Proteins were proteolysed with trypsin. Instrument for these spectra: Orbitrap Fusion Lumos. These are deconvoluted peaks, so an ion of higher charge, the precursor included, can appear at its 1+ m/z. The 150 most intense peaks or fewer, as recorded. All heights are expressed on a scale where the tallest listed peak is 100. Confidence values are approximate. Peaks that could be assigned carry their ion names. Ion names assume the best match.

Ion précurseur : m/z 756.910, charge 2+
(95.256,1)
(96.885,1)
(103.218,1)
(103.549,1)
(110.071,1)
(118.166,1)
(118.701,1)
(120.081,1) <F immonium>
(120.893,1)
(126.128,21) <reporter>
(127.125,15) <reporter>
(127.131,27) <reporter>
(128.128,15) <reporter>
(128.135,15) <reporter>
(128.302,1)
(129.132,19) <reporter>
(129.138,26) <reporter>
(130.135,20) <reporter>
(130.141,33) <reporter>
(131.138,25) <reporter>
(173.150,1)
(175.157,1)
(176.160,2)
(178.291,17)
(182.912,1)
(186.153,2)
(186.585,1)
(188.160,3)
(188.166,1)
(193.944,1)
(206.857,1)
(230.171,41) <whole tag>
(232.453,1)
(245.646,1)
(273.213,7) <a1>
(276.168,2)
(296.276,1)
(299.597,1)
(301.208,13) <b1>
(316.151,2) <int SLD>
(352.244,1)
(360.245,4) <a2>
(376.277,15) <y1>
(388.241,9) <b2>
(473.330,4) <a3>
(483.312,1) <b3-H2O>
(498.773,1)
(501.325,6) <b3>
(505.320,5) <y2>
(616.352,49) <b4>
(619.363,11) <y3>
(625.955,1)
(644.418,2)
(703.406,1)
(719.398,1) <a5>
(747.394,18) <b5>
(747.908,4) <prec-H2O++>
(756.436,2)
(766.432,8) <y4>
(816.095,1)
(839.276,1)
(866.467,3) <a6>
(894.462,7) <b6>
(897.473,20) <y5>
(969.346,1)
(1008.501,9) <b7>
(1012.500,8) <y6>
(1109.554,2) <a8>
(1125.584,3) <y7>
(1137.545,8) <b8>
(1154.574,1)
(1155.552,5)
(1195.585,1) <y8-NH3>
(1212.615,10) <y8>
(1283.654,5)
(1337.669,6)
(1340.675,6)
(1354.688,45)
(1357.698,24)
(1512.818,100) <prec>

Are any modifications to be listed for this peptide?
Yes. Mods: a TMT 6/10/11-plex tag on the N-terminus, deamidation on Q8 and a TMT 6/10/11-plex tag on K9.

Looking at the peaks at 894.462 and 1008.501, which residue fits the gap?
With a residue mass of 114.043, asparagine (N) matches the gap of 114.039.

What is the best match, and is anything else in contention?
1. [TMT6plex]-ASLDMFNQ[Deamidated]K[TMT6plex] (prob. 0.99)

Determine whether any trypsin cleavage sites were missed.
None present.

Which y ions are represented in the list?
y1, y2, y3, y4, y5, y6, y7 and y8.

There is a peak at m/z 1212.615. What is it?
Ion: y8. m/z: 1212.615. Corresponds to the last 8 residues (SLDMFNQK), charge 1+.

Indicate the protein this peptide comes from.
Hydroxymethylglutaryl-CoA synthase, mitochondrial (Hmgcs2, P54869), residues 359 to 367.